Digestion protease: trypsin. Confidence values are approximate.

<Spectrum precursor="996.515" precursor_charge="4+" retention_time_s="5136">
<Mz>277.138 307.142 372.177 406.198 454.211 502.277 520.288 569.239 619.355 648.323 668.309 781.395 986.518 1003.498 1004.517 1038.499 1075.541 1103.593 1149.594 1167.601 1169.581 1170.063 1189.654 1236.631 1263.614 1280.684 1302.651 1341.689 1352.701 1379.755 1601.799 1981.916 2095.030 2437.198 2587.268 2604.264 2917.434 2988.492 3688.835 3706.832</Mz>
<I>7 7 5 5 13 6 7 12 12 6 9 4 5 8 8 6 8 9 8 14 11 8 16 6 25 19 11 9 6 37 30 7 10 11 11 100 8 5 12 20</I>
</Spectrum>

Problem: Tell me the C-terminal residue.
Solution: K, lysine.

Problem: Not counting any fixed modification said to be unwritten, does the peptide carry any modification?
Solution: Yes. On the peptide: carbamidomethylation on C33.

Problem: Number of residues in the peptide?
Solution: Number of residues: 34.

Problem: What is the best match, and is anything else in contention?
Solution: YLEELLPHATIVPAVNQIENHPQLPQQEIVDFC[+57.0215]K [99%]

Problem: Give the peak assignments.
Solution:
ion	m/z
y(22)	2604.26
b(12)	1379.76
y(13)	1601.80
y(10)	1263.61
y(32)	3706.83
b(11)	1280.68
b(10)	1167.60
y(3)	454.21
y(32)-H2O	3688.84
y(4)	569.24
internal PHATIV	619.36
y(22)^2	1302.65
y(22)-NH3	2587.27
y(17)	2095.03
y(5)	668.31
y(25)	2917.43
b(10)-H2O	1149.59
internal PHATI	520.29
y(16)	1981.92
y(2)	307.14
b(5)	648.32
y(8)	1038.50
y(26)	2988.49
internal LEE	372.18
b(3)	406.20
y(6)	781.40

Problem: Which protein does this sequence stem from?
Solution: NADP-dependent oxidoreductase domain-containing protein (SMACR_06811, A0A8S8ZJY3), residues 168 to 201.

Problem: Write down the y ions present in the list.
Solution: y2, y3, y4, y5, y6, y8, y10, y13, y16, y17, y22, y25, y26 and y32.

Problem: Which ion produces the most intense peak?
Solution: Assignment for m/z 2604.264: y(22), i.e. the last 22 residues (PAVNQIENHPQLPQQEIVDFCK), charge 1+.